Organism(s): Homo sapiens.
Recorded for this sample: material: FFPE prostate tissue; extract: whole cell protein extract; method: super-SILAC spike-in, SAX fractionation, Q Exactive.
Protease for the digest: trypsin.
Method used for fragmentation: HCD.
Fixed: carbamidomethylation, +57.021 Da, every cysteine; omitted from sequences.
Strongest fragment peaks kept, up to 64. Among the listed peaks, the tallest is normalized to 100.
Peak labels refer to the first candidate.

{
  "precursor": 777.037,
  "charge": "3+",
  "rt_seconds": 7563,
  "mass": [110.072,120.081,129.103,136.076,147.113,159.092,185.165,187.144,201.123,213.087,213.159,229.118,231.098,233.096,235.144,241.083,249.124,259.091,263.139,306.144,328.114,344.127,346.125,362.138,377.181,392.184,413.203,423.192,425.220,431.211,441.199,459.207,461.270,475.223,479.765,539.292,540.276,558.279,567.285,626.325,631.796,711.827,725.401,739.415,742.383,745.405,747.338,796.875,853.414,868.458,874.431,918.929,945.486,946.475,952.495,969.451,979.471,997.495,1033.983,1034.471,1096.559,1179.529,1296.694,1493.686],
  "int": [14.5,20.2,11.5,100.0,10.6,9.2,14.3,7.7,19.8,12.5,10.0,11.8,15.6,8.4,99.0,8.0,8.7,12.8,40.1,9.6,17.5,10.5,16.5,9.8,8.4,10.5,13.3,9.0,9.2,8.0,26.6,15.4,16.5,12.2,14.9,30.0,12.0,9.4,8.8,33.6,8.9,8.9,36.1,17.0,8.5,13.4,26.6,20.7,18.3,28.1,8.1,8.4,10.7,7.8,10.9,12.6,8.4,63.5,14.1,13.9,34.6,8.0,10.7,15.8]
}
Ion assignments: 110.072 [H immonium] | 120.081 [F immonium] | 129.103 [y(1)-H2O] | 136.076 [Y immonium] | 147.113 [y(1)] | 185.165 [internal-LV-CO] | 201.123 [internal-VE-CO] | 213.087 [internal-ET-H2O] | 213.159 [internal-LV] | 229.118 [internal-VE] | 231.098 [internal-ET] | 233.096 [internal-TM] | 235.144 [a(2)] | 263.139 [b(2)] | 344.127 [internal-ETM-H2O] | 362.138 [internal-ETM] | 392.184 [b(3)] | 461.270 [y(5)] | 475.223 [b(4)-H2O] | 711.827 [y(13)++] | 745.405 [y(7)] | 747.338 [y(14)++] | 796.875 [y(15)++] | 853.414 [y(16)++] | 874.431 [y(8)] | 918.929 [y(17)++] | 945.486 [y(9)] | 969.451 [y(18)++] | 1033.983 [y(19)++] | 1179.529 [y(11)] | 1493.686 [y(14)]
Proposed sequence: YVETMLVADQSM[Oxidation]AEFHGSGLK
Posterior probability: 0.99
Other possibilities: none found
Chemical formula: C101H157N25O34S2
Monoisotopic mass: 2328.0766 Da
Order not fixed by the main ion series: Y1-V2, D9-Q10, S11-M12, F15-H16, G17-L20